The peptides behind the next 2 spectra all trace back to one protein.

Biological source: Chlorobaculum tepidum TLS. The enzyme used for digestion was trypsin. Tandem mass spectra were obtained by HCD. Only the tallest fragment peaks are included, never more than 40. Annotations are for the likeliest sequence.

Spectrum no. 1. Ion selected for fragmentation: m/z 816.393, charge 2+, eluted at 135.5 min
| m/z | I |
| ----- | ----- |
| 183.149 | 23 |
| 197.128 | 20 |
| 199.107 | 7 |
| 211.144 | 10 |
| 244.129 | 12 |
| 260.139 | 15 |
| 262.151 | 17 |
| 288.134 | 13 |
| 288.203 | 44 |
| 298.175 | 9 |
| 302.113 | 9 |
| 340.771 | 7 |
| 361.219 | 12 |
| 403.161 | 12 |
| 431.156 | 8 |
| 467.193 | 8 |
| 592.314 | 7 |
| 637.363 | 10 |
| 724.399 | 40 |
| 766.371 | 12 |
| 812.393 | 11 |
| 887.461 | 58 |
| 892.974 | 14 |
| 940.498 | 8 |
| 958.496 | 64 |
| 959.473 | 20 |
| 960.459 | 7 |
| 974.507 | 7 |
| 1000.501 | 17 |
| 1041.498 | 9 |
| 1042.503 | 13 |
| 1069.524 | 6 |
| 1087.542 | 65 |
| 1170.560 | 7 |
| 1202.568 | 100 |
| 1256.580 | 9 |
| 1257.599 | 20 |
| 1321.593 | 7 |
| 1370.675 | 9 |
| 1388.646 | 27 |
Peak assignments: y2 = 262.151, y3 = 361.219, y5 = 637.363, y6 = 724.399, y7 = 887.461, y8 = 958.496, y9 = 1087.542, y10 = 1202.568, y11 = 1388.646, b3 = 244.129, y9-18 = 1069.524, int(TW-28) = 260.139, int(TW) = 288.134, int(WD) = 302.113, int(TWD) = 403.161, int(WDE) = 431.156
Peptide candidates:
1. AATWDEAYSYIVSR	probable

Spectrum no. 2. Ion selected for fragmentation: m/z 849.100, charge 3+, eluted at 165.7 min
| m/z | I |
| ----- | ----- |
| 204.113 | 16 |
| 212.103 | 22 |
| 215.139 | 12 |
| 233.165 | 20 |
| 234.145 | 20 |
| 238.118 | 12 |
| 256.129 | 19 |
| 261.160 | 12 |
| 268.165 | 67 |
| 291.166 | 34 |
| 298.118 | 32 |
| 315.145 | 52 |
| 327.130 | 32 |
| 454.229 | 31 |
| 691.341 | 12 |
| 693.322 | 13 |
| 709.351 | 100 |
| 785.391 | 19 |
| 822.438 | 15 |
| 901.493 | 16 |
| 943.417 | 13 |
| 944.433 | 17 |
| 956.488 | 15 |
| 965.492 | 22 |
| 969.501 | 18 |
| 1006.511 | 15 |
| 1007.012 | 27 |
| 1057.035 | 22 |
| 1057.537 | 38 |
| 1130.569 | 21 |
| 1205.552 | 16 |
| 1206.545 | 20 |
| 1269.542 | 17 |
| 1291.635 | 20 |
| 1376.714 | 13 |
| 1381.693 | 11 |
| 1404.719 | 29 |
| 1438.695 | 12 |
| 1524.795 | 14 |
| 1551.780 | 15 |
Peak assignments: y2 = 234.145, y3 = 291.166, y4 = 454.229, y7 = 709.351, y8 = 822.438, y9 = 969.501, y13 = 1381.693, y18^2 = 1006.511, y19^2 = 1057.035, y20^2 = 1130.569, b3-18 = 268.165, int(TL) = 215.139, int(LF-28) = 233.165, int(PSA-18) = 238.118, int(PSA) = 256.129, int(LF) = 261.160, y18^2 isotope = 1007.012, y19^2 isotope = 1057.537
Peptide candidates:
1. ATLFTTEMIRPDTVFLPSAYGSK	probable

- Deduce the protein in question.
  Polysulfide reductase, subunit A, putative (CT0496, Q8KF36).

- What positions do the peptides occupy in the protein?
  AATWDEAYSYIVSR (126-139), ATLFTTEMIRPDTVFLPSAYGSK (864-886).

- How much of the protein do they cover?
  37 of 929 residues, which is 4%.